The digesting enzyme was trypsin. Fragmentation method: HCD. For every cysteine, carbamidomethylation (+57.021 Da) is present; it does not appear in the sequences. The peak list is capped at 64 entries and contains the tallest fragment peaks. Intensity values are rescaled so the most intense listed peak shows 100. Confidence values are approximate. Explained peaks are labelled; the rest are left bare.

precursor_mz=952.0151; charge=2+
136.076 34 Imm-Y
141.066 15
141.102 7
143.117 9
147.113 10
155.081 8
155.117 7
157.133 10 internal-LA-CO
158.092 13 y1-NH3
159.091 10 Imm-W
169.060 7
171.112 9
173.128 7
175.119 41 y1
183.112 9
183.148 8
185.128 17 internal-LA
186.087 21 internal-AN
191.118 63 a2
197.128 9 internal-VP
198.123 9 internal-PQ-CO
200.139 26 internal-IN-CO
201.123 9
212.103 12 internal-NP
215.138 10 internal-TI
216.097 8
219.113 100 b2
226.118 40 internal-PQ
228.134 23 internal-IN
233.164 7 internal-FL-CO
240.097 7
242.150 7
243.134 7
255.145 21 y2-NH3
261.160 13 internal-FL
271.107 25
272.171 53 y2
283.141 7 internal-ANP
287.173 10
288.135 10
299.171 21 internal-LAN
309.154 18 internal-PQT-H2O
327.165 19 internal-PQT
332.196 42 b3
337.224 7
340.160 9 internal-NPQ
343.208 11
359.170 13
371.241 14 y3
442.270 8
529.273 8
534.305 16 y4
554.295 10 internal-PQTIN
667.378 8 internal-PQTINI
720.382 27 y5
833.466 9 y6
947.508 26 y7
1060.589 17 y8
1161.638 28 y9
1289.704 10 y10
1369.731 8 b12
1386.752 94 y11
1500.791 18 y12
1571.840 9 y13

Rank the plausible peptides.
AFLANPQTINIWYVPR (almost certain)

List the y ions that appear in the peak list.
y1, y2, y3, y4, y5, y6, y7, y8, y9, y10, y11, y12 and y13.

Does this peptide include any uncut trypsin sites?
Missed cleavages: none.